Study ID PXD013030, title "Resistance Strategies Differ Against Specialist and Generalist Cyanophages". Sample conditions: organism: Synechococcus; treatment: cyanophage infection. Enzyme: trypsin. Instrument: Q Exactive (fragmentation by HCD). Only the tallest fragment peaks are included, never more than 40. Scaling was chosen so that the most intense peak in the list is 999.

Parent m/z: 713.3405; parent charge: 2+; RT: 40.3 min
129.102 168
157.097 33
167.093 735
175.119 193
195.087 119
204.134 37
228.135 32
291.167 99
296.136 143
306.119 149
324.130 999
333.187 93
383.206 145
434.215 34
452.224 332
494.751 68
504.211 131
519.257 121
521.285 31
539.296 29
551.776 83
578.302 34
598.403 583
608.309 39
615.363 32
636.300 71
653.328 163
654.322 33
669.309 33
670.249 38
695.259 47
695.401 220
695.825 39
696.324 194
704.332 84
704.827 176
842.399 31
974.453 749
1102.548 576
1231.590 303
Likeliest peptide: [Carbamidomethyl]-HEKPTQEGETGR [about even, 55%]; alternatively H[Carbamidomethyl]EKPTQEGETGR [less likely, 35%]
Annotated peaks under the best match: 175.12 -> y1; 333.19 -> y3; 519.26 -> y5; 974.45 -> y9; 1102.55 -> y10; 551.78 -> y10^2; 1231.59 -> y11; 195.09 -> b1; 324.13 -> b2; 452.22 -> b3; 306.12 -> b2-H2O; 434.22 -> b3-H2O; 167.09 -> a1; 296.14 -> a2; 704.33 -> parent-H2O^2; 704.83 -> parent-NH3^2